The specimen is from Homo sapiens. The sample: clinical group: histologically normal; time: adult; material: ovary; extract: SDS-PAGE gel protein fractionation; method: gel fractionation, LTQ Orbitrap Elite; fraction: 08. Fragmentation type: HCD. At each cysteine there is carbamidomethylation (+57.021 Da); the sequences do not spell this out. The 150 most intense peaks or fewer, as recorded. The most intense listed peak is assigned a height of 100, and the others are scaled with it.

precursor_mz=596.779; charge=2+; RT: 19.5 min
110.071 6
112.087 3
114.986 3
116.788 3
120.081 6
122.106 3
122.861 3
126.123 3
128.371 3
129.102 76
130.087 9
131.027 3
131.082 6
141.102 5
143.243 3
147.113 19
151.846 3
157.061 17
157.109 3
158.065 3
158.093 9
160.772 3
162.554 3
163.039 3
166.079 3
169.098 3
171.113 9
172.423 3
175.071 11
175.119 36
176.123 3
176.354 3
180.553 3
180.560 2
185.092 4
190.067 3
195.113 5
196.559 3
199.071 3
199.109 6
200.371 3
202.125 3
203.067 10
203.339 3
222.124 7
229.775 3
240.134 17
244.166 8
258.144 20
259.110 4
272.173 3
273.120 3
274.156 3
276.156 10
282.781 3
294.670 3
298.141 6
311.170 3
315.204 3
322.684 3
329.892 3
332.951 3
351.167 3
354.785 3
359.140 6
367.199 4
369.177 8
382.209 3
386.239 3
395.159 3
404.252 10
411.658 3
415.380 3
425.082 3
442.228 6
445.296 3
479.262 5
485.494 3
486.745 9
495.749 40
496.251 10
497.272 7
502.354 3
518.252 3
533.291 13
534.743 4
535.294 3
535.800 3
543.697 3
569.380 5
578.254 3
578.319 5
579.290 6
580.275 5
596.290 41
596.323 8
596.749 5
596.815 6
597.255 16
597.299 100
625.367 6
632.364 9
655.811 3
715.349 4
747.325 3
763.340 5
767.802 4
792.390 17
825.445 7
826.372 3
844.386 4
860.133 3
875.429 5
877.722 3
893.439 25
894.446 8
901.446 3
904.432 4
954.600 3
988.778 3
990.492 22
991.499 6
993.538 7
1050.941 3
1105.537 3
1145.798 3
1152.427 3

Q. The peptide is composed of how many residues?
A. It has 10 residues.

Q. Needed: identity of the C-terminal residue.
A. K, lysine.

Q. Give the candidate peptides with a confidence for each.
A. SDPTCVEKEK (very high, 99%)

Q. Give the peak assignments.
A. y1 147.113 | y2 276.156 | y3 404.252 | y4 533.291 | y5 632.364 | y6 792.390 | y7 893.439 | y8 990.492 | y8^2 495.749 | b2 203.067 | y1-H2O 129.102 | y1-NH3 130.087 | y2-H2O 258.144 | y3-H2O 386.239 | y7-H2O 875.429 | y8-H2O^2 486.745 | a2 175.071 | internal PTC 359.140 | internal PTCVEK 715.349 | y8^2 M+1 496.251 | y7 M+1 894.446 | y8 M+1 991.499

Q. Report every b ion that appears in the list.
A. b2.